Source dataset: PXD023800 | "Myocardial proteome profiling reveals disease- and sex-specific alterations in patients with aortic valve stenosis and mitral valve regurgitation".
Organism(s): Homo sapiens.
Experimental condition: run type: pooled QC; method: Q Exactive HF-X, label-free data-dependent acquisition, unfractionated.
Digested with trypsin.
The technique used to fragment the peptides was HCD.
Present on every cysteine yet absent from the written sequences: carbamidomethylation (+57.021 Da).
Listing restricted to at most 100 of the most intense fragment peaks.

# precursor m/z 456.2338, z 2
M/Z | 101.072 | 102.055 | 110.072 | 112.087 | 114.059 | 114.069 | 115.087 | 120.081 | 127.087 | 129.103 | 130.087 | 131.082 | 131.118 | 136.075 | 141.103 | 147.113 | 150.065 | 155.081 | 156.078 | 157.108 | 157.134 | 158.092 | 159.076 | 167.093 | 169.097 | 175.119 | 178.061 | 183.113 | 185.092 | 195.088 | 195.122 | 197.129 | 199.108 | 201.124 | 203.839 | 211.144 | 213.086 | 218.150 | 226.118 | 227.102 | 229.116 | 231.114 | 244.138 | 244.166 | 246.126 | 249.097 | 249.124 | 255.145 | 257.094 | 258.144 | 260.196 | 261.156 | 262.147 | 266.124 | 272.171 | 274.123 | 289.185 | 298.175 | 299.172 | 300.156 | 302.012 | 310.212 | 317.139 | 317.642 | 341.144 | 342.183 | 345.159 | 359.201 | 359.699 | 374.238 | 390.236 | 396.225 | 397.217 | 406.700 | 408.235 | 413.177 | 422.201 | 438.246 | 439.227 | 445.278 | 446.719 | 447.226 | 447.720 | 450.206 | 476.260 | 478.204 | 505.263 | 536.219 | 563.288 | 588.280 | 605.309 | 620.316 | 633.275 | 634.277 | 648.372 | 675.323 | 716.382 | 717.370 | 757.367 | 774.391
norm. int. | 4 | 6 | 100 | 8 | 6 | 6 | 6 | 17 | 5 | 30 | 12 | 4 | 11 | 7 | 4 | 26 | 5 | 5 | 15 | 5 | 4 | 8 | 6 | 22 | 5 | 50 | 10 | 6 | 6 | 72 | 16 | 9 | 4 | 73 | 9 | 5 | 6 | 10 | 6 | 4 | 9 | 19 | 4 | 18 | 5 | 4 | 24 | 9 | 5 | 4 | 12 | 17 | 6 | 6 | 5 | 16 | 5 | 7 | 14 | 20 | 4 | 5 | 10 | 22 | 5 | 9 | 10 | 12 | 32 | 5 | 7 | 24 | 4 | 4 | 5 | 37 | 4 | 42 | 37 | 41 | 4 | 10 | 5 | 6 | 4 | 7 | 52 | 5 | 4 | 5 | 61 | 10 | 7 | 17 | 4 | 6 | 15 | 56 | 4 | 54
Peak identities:
175.119	y1
272.171	y2
476.260	y4
563.288	y5
620.316	y6
717.370	y7
774.391	y8
195.088	b2
157.108	y1-H2O
158.092	y1-NH3
255.145	y2-NH3
757.367	y8-NH3
167.093	a2
447.226	p-H2O(2+)
447.720	p-NH3(2+)
110.072	imm H
112.087	imm R-NH3
120.081	imm F
Possible sequences:
1. HGPGSGFPR (high, 90%)
Modifications: none
Explained intensity: 30%
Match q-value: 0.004
Measured neutral mass: 910.453 Da
Residues the ladder does not order: G6-F7